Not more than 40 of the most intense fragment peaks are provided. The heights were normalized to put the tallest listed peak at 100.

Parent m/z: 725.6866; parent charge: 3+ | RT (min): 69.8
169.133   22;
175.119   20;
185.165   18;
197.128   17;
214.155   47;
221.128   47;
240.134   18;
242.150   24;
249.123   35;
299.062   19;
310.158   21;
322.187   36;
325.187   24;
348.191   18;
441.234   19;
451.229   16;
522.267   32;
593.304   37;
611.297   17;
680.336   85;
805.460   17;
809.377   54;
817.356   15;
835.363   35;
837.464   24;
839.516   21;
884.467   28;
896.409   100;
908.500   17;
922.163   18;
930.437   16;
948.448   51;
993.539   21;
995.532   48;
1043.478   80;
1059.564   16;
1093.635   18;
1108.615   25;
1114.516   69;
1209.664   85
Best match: TFVC(cam)PTEIIAFSESAAEFR (0.99)
Modified residues: carbamidomethylation on C4
Bonds covered: 14 of 18
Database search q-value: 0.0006
Labelled peaks:
169.133   22 ?;
175.119   20 y1;
185.165   18 ?;
197.128   17 ?;
214.155   47 ?;
221.128   47 a2;
240.134   18 ?;
242.150   24 ?;
249.123   35 b2;
299.062   19 ?;
310.158   21 ?;
322.187   36 y2;
325.187   24 ?;
348.191   18 b3;
441.234   19 PTEI internal;
451.229   16 y3;
522.267   32 y4;
593.304   37 y5;
611.297   17 ?;
680.336   85 y6;
805.460   17 ?;
809.377   54 y7;
817.356   15 b7-H2O;
835.363   35 b7;
837.464   24 ?;
839.516   21 ?;
884.467   28 ?;
896.409   100 y8;
908.500   17 ?;
922.163   18 ?;
930.437   16 b8-H2O;
948.448   51 b8;
993.539   21 ?;
995.532   48 ?;
1043.478   80 y9;
1059.564   16 ?;
1093.635   18 ?;
1108.615   25 ?;
1114.516   69 y10;
1209.664   85 ?

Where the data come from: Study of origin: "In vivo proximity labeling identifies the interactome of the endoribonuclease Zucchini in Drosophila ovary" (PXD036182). The biological source of the sample is Drosophila melanogaster. The sample: material: ovary; genotype: transgenic Zucchini-TurboID; treatment: bait: Zucchini-TurboID; extract: streptavidin-enriched biotinylated peptides. Proteins were digested with trypsin. Acquired on Orbitrap Eclipse with HCD.